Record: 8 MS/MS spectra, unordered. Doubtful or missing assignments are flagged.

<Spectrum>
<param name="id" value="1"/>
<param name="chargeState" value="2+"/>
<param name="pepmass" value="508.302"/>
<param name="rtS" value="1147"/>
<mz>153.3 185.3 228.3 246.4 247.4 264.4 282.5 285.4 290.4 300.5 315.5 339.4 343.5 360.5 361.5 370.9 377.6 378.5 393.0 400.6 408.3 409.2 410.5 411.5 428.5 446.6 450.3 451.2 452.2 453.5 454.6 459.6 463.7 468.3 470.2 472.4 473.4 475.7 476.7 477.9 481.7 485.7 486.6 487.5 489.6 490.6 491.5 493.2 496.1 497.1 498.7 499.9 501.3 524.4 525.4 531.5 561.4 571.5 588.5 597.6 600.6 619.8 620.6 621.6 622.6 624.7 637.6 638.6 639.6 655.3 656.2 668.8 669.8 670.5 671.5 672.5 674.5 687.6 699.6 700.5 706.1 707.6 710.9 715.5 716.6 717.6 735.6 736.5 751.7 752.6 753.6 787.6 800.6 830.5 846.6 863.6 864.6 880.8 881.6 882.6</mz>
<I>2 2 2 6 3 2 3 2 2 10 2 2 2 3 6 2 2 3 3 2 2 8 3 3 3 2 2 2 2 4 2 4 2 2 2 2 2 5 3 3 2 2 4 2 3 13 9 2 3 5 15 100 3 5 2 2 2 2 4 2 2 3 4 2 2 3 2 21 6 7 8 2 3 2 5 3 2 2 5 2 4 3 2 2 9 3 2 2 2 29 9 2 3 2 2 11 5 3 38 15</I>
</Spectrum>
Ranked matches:
* K[+6.0201]ENPLQFK[+6.0201], 99%
Chemical formula: C34[13C]12H74N12O13
Matched intensity: 34%
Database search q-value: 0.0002
Peaks accounted for:
* 881.6 = y7
* 752.6 = y6
* 638.6 = y5
* 882.6 = y7 M+1
* 863.6 = b7
* 300.5 = y2
* 716.6 = b6
* 753.6 = y6 M+1
* 639.6 = y5 M+1
* 246.4 = b2-H2O
* 699.6 = b6-NH3
* 588.5 = b5
* 428.5 = y3
* 717.6 = b6 M+1
* 846.6 = b7-NH3
* 264.4 = b2
* 735.6 = y6-NH3
* 700.5 = b6-NH3 M+1

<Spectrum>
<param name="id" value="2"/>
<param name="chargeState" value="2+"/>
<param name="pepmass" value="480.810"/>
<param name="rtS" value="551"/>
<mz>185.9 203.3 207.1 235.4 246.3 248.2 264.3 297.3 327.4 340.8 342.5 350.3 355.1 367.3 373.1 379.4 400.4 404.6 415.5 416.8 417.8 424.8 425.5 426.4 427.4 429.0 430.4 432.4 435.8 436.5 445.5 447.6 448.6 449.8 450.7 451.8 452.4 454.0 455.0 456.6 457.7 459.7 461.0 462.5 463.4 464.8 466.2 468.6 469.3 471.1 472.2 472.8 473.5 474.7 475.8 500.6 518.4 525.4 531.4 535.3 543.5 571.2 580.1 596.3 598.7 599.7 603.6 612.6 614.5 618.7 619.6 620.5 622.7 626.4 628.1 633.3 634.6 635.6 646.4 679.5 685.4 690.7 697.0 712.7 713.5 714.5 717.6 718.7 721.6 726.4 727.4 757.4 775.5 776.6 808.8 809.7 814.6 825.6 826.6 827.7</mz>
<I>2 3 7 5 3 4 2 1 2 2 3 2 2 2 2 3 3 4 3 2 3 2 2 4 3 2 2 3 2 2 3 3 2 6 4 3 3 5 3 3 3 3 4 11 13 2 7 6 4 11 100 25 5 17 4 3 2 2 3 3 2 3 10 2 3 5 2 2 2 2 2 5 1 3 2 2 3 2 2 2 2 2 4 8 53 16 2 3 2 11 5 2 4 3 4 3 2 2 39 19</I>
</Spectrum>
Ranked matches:
* K[+6.0201]ISTVVSSK[+6.0201], 99%
Chemical formula: C29[13C]12H77N11O14
Matched intensity: 42%
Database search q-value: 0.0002
Organism: Homo sapiens
Peaks accounted for:
* 472.2 = precursor-H2O++
* 713.5 = y7
* 826.6 = y8
* 827.7 = y8 M+1
* 714.5 = y7 M+1
* 248.2 = b2
* 426.4 = y4
* 634.6 = b6
* 626.4 = y6
* 525.4 = y5
* 327.4 = y3
* 436.5 = b4

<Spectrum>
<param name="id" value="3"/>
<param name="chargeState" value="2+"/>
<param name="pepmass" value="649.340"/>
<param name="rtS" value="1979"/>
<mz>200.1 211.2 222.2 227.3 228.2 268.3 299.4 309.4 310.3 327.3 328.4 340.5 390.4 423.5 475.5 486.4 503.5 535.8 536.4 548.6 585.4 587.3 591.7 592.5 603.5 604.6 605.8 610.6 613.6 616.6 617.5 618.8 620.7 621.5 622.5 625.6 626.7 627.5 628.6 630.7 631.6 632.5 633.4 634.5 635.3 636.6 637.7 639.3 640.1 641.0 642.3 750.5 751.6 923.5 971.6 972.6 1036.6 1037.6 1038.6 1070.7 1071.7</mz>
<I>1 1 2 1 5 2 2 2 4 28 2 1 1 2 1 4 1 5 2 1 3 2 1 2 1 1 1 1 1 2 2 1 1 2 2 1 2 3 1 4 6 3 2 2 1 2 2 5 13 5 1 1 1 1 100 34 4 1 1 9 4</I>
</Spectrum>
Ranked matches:
* NLVPGESVYGEK[+6.0201], 50%
Peaks accounted for:
* 971.6 = y9
* 972.6 = y9 M+1
* 327.3 = b3
* 640.1 = precursor-H2O++
* 1070.7 = y10
* 535.8 = y10++
* 228.2 = b2
* 310.3 = b3-NH3
* 1071.7 = y10 M+1
* 486.4 = y9++

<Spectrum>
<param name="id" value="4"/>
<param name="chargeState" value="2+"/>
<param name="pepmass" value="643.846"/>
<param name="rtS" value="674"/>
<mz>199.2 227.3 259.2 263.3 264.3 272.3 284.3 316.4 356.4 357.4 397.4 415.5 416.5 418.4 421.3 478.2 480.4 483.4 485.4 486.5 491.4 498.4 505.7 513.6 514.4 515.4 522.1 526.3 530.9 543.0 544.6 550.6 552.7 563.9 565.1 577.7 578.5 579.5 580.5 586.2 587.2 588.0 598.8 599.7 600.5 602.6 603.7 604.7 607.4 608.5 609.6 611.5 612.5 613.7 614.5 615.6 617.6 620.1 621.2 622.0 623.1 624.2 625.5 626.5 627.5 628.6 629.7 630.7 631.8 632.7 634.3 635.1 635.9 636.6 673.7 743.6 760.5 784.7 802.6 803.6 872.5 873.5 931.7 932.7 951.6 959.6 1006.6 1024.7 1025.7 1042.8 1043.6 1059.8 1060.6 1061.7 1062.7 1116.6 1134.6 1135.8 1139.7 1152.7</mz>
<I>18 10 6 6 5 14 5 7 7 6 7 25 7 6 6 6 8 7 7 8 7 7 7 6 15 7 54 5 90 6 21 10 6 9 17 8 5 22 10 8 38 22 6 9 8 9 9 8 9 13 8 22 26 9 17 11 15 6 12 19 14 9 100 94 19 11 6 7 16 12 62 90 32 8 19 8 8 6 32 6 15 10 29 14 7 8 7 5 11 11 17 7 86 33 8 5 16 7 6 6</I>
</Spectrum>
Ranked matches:
* LIEEEEEK[+6.0201]QK[+6.0201], 99%
Chemical formula: C42[13C]12H91N13O22
Matched intensity: 39%
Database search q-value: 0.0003
Organism: Homo sapiens
Peaks accounted for:
* 635.1 = precursor-H2O++
* 530.9 = y8++
* 1060.6 = y8
* 522.1 = y8-H2O++
* 1061.7 = y8 M+1
* 802.6 = y6
* 931.7 = y7
* 415.5 = y3
* 544.6 = y4
* 673.7 = y5
* 614.5 = b5
* 1043.6 = y8-NH3
* 1134.6 = b9
* 872.5 = b7
* 932.7 = y7 M+1
* 227.3 = b2
* 873.5 = b7 M+1
* 743.6 = b6
* 397.4 = y3-H2O
* 1135.8 = b9 M+1
* 1006.6 = b8
* 416.5 = y3 M+1
* 356.4 = b3
* 485.4 = b4
* 784.7 = y6-H2O
* 803.6 = y6 M+1
* 263.3 = y2-H2O

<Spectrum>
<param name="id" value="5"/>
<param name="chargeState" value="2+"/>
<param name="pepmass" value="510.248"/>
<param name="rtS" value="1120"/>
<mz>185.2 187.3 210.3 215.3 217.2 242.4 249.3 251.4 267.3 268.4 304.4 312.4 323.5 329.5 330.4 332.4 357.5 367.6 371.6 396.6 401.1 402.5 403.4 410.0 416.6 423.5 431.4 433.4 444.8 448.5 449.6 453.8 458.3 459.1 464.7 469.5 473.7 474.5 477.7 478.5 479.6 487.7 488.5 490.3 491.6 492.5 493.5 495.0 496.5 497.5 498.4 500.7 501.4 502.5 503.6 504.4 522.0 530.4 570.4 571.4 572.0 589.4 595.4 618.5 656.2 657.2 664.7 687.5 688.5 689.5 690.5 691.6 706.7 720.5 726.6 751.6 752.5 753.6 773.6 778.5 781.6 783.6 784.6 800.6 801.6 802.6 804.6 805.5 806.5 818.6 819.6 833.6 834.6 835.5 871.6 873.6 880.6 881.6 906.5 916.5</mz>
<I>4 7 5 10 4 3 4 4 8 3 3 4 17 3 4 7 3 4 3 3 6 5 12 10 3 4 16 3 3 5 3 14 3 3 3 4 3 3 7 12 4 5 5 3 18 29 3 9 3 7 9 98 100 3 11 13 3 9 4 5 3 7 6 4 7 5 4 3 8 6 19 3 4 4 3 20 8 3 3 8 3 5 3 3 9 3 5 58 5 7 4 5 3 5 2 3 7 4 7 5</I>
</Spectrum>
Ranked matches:
* LTDC[+57.0215]VVM[+15.9949]R[+10.0083], 99%
Chemical formula: C34[13C]6H72N8[15N]4O14S2
Matched intensity: 35%
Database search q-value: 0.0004
Peaks accounted for:
* 501.4 = precursor-H2O++
* 805.5 = y6
* 690.5 = y5
* 431.4 = y3
* 453.8 = y7++
* 403.4 = y6++
* 215.3 = b2
* 530.4 = y4
* 688.5 = b6
* 187.3 = a2
* 589.4 = b5
* 906.5 = y7
* 835.5 = b7
* 806.5 = y6 M+1
* 571.4 = b5-H2O
* 185.2 = y1
* 691.6 = y5 M+1
* 490.3 = b4

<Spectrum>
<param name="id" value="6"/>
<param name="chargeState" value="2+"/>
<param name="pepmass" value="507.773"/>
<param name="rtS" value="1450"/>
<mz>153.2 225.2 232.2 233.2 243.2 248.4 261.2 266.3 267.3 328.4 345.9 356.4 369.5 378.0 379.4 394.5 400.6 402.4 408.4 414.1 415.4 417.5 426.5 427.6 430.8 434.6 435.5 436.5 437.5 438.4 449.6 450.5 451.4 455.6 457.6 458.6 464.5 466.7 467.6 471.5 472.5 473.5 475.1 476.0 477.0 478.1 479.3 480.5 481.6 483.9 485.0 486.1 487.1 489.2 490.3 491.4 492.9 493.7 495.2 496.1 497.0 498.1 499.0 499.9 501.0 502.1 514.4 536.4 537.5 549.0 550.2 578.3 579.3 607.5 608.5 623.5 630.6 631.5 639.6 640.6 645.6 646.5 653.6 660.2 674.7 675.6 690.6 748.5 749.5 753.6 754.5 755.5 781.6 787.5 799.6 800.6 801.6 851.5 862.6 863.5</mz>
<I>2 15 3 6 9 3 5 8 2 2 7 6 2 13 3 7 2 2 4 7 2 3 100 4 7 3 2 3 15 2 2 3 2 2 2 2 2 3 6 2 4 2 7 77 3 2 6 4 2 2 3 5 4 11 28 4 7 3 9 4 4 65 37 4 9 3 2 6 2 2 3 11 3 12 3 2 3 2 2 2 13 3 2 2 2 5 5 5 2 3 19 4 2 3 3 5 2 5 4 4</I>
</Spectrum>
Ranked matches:
* YPM[+15.9949]AVGLNK[+6.0201], 99%
Chemical formula: C39[13C]6H73N11O13S
Matched intensity: 32%
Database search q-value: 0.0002
Organism: Homo sapiens
Peaks accounted for:
* 426.5 = y8++
* 754.5 = y7
* 437.5 = y4
* 378.0 = y7++
* 607.5 = y6
* 578.3 = b5
* 243.2 = b2-H2O
* 536.4 = y5
* 233.2 = a2
* 479.3 = b4
* 748.5 = b7
* 261.2 = b2
* 851.5 = y8
* 862.6 = b8
* 755.5 = y7 M+1
* 608.5 = y6 M+1
* 579.3 = b5 M+1
* 153.2 = y1
* 749.5 = b7 M+1
* 267.3 = y2
* 537.5 = y5 M+1
* 438.4 = y4 M+1

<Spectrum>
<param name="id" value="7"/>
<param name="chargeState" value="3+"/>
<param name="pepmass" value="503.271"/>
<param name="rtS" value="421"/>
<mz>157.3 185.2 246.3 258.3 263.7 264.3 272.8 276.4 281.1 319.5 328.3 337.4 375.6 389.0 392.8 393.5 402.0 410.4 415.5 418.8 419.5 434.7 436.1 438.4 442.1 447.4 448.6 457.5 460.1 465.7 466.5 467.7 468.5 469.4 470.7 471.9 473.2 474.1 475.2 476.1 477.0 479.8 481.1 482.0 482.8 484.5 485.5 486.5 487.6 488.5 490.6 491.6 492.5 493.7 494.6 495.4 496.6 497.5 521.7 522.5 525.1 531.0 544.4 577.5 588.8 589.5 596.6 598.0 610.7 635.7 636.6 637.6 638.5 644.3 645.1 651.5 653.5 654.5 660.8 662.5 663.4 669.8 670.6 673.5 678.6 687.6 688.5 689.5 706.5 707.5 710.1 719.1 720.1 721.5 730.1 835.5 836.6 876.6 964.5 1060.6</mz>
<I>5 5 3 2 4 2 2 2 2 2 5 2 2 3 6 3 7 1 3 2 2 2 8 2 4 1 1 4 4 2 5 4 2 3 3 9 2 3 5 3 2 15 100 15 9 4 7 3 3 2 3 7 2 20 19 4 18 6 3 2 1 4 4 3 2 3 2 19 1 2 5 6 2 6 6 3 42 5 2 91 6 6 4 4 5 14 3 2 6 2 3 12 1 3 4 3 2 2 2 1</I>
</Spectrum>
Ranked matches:
* ALEK[+6.0201]EEEEEK[+6.0201]QK[+6.0201], 99%
Chemical formula: C44[13C]18H104N16O26
Matched intensity: 32%
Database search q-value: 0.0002
Organism: Homo sapiens
Peaks accounted for:
* 662.5 = y10++
* 653.5 = y10-H2O++
* 598.0 = y9++
* 479.8 = y11+++
* 719.1 = y11++
* 436.1 = y10-H2O+++
* 706.5 = b6
* 185.2 = b2
* 544.4 = y4
* 673.5 = y5
* 531.0 = y8++
* 835.5 = b7
* 836.6 = b7 M+1
* 707.5 = b6 M+1

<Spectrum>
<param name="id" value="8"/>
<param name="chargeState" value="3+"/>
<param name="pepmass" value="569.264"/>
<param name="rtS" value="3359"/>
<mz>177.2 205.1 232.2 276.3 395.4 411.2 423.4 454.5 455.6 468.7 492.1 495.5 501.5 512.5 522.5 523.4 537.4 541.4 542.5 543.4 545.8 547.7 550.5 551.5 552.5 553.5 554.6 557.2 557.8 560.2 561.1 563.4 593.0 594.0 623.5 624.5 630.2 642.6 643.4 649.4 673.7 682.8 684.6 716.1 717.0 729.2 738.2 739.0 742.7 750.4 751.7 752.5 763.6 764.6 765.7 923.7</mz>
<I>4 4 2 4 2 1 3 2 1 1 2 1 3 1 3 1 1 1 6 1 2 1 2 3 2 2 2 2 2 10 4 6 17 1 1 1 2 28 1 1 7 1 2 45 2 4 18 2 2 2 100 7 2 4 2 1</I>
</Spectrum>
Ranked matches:
* GFAFVTFDDHDSVDK[+6.0201], 99%
Chemical formula: C71[13C]6H106N18O26
Matched intensity: 68%
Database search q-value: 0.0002
Peaks accounted for:
* 751.7 = y13++
* 716.1 = y12++
* 642.6 = y11++
* 593.0 = y10++
* 560.2 = b10-H2O++
* 542.5 = y9++
* 205.1 = b2
* 177.2 = a2
* 276.3 = b3
* 551.5 = y5-H2O
* 522.5 = b5
* 423.4 = b4
* 492.1 = b9-H2O++
* 523.4 = b5 M+1

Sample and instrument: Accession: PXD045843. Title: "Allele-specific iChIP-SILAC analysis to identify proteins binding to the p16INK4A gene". Biological source: Homo sapiens. Insertional ChIP (iChIP) was used to identify proteins binding to the p16INK4A gene in the human colon cancer cell line HCT116. A LexA-binding element was knocked into the p16INK4A promoter, a 3xFLAG-tagged LexA DNA-binding domain was expressed, and heavy and light SILAC-labelled cells were mixed, immunoprecipitated with anti-FLAG and analysed by LC-MS/MS. Sample details: strain: HCT116; material: cells; treatment: anti-FLAG immunoprecipitation (iChIP of p16INK4A locus). The digest was prepared with trypsin. Note that the data were acquired on LTQ Orbitrap Velos with CID fragmentation. Fragment tolerance: 0.5 m/z.